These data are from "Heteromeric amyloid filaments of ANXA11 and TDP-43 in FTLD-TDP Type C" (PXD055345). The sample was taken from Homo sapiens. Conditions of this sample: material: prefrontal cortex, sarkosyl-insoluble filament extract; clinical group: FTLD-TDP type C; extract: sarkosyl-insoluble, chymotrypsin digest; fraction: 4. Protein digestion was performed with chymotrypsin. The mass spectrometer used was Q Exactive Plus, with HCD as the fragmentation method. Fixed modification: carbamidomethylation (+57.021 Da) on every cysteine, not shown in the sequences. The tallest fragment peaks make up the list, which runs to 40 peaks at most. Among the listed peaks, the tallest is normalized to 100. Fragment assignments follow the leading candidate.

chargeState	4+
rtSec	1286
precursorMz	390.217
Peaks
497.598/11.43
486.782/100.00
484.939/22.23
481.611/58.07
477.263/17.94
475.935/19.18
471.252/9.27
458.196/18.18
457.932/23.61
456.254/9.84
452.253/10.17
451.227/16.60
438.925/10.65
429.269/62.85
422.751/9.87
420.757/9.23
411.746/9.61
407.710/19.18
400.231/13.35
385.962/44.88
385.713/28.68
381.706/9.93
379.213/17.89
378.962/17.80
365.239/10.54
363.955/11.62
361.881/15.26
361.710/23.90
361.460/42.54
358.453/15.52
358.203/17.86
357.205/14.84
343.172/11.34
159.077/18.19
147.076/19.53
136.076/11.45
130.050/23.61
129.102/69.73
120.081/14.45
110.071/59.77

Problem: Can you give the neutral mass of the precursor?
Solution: By the relation M = (m/z − 1.00728) × 4, M is 1556.839 Da.

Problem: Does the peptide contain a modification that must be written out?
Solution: No, none.

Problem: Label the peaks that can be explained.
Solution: y1 +Q 147.076 | y7^2 429.269 | y8^2 +D 486.782 | y11^3 +RDK 457.932 | y12^3 +A 481.611 | y12^4 361.460 | b3 +DAR 343.172 | b4 +D 458.196 | b8^2 451.227 | y1-17 130.050 | y7-17^2 420.757 | a2 159.077 | p-18^4 385.713 | p-17^4 385.962 | internal RDK 400.231 | y12^4 iso1 361.710

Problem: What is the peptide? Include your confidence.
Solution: DARDKDSIRRVVQ (0.99)